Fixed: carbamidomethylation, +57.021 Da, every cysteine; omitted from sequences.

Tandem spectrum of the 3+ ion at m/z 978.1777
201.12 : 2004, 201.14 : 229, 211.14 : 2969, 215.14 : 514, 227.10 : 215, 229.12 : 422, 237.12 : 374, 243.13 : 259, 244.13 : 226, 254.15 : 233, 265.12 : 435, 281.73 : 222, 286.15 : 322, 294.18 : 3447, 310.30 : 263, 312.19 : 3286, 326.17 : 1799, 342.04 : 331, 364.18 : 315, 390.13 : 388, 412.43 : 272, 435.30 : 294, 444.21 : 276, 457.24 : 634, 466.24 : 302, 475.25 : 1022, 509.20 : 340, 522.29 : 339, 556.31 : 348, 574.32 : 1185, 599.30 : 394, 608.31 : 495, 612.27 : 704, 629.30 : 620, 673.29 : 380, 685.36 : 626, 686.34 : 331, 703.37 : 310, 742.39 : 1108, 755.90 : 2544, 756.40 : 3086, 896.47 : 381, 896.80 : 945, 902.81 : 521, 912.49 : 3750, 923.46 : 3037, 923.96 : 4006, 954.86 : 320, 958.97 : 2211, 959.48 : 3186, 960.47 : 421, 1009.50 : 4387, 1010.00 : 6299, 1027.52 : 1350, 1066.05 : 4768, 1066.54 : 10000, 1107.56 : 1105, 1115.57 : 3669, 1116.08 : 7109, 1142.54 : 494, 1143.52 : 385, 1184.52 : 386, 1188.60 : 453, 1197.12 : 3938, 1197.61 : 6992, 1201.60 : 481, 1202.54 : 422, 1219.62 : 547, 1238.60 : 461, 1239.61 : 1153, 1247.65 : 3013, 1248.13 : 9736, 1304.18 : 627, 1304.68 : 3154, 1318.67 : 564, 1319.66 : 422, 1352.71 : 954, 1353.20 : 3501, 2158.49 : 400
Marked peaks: y3 +YQR = 466.24; y4 +Y = 629.30; y5 +I = 742.39; y7 +GL = 912.49; y8 +D = 1027.52; y9 +D = 1142.54; y12++ +VLR = 755.90; y15++ +GYD = 923.46; y16++ +A = 958.97; y17++ +T = 1009.50; y18++ +L = 1066.05; y19++ +V = 1115.57; y20++ +Y = 1197.12; y21++ +T = 1247.65; y22++ +L = 1304.18; y23++ +P = 1352.71; b2 +DL = 229.12; b3 +P = 326.17; b6 +LTY = 703.37; y2-NH3 = 286.15; y4-NH3 = 612.27; y20-NH3++ = 1188.60; b5-H2O = 522.29; b6-H2O = 685.36; a2 = 201.12; internal-PLT-H2O = 294.18; internal-PLT = 312.19; internal-TYV = 364.18; internal-PLTY = 475.25; internal-PLTYV = 574.32; y12++ M+1 = 756.40; y15++ M+1 = 923.96; y16++ M+1 = 959.48; y17++ M+1 = 1010.00; y18++ M+1 = 1066.54; y19++ M+1 = 1116.08
Best candidate: DLPLTYVLTAGYDVLRDDGLIYYQR, probability 0.99
Modifications: none
Molecular formula: C135H206N32O41
Theoretical neutral mass: 2931.5018 Da
Error: +3.2 ppm
Backbone bonds with an ion: 16 of 24
Organism: Mytilus edulis
Order not fixed by the main ion series: D1-L2, G11-D13, V14-R16, G19-L20, Y23-R25

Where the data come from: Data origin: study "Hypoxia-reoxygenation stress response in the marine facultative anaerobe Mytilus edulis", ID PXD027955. Source organism: Mytilus edulis. Conditions of this sample: material: digestive gland mitochondria; extract: phosphoprotein enrichment; treatment: hypoxia-reoxygenation (10 min anoxia, 15 min reoxygenation). Protein digestion was performed with trypsin. Which instrument? Q Exactive.